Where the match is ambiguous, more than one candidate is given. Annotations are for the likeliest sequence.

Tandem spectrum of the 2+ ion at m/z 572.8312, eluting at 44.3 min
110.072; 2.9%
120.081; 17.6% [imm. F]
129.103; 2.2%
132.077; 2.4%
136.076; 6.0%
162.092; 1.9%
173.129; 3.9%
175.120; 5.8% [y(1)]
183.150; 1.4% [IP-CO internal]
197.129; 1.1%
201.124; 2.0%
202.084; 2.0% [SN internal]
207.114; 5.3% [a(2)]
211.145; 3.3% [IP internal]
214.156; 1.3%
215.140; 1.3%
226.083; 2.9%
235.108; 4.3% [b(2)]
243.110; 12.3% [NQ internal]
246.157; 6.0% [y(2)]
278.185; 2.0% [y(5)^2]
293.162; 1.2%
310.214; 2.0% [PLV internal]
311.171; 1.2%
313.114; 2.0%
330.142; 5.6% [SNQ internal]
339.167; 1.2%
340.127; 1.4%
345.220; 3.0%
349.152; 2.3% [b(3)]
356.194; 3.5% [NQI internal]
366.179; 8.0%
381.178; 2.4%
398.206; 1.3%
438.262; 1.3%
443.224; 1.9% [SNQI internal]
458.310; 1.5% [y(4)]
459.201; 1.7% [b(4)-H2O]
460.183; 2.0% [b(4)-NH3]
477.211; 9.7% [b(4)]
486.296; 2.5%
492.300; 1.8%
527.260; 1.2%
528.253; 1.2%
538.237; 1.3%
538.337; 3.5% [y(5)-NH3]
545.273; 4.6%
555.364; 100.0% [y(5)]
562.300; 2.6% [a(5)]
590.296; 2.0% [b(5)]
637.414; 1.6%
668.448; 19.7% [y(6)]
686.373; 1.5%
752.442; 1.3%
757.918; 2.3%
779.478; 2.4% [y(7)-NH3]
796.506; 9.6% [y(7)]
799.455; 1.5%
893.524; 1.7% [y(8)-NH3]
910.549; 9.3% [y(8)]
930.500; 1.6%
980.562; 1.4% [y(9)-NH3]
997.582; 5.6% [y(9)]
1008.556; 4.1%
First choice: FSNQIPLVAR 99%
Source protein: Signal peptide peptidase-like 2B (SPPL2B, Q8TCT7); Residues: 86-95

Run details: The sample originates from Homo sapiens. Fragmentation type: HCD.